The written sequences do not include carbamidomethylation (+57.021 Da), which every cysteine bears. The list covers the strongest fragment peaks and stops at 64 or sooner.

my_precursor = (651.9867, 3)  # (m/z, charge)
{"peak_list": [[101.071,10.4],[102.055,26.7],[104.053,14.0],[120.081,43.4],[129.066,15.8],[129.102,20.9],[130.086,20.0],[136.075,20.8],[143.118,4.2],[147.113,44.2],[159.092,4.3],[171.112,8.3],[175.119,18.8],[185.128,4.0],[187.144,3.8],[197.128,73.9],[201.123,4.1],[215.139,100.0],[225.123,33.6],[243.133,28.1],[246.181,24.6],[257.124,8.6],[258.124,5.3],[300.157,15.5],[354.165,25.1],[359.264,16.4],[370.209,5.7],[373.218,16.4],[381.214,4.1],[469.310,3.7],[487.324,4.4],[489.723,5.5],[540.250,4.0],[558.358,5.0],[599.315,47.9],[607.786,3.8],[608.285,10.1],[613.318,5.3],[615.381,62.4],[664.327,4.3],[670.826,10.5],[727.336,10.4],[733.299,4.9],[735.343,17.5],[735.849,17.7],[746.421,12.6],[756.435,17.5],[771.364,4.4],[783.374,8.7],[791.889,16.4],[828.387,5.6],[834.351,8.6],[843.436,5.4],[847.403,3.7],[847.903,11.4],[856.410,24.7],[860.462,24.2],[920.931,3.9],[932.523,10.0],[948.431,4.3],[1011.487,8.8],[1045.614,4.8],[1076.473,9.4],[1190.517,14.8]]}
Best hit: EIELEDTLENMGAQLVK with a sodium ion in place of a proton (+21.982 Da) (unlocalised)
Probability correct: 0.90
Annotated peaks:
mz,ion
215.14,a2
615.38,y6
147.11,y1
225.12,b2-18
243.13,b2
102.06,a1
354.17,b3-18
856.41,y15(2+)
246.18,y2
860.46,y8
129.10,y1-18
130.09,y1-17
735.85,y13(2+)+i
735.34,y13(2+)
791.89,y14(2+)
359.26,y3
129.07,internal GA
1190.52,b10-18
104.05,immonium M
746.42,y7
847.90,y15-17(2+)
670.83,y12(2+)
101.07,immonium Q
1076.47,b9-18
1011.49,y9
783.37,y14-17(2+)
257.12,internal GAQ
370.21,internal GAQL
843.44,y8-17
613.32,y11(2+)
558.36,y5
487.32,y4
847.40,y15-18(2+)
469.31,y4-18

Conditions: Experimental condition: organism: microbial mat metagenome (Epsilon- and Gammaproteobacteria); material: filamentous microbial biofilm; setting: shallow-water marine gas vent, about 3 m depth; extract: total protein, Laemmli buffer and urea, in-gel trypsin digest; method: label-free nanoLC-MS/MS, C18, Q Exactive HF, data-dependent acquisition. Digestion: trypsin.